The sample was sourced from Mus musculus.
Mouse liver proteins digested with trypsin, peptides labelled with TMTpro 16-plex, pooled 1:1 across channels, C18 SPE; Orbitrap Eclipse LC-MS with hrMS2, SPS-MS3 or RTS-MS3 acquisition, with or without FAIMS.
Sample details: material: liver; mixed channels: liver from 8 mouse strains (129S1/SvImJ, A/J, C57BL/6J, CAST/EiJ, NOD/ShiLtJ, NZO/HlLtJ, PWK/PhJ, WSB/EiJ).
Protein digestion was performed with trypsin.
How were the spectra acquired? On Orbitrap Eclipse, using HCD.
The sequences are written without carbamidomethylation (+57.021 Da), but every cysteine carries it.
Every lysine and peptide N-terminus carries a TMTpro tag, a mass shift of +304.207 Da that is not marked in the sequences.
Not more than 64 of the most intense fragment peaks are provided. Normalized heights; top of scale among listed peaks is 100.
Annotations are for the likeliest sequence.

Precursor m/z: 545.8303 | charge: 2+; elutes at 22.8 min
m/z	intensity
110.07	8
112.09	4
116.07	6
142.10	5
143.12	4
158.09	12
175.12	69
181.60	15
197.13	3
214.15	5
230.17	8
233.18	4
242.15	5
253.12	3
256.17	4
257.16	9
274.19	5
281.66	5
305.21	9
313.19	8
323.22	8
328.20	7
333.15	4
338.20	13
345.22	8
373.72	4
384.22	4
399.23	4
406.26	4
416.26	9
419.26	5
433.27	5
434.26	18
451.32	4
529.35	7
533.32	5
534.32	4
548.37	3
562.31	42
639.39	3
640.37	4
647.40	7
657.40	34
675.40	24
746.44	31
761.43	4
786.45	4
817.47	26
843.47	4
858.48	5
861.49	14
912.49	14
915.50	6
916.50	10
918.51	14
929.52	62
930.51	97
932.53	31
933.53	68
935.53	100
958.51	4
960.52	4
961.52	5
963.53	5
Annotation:
112.09	Imm-R-NH3
158.09	y1-NH3
175.12	y1
242.15	int(AAV)
256.17	int(LAA)
257.16	y2-NH3
274.19	y2
305.21	tag ion
313.19	int(QLA)
328.20	y3-NH3
345.22	y3
384.22	int(QLAA)
399.23	y4-NH3
406.26	a1
416.26	y4
434.26	b1
529.35	y5
534.32	a2
562.31	b2
640.37	y6-NH3
647.40	a3
657.40	y6
675.40	b3
746.44	b4
817.47	b5
Candidate: EQLAAVR, 0.99
Modifications: only the fixed ones
Calculated mass: 1089.6467 Da
Share of listed intensity explained: 38%
Protein's organism: Mus musculus
Precursor neutral mass: 1089.646 Da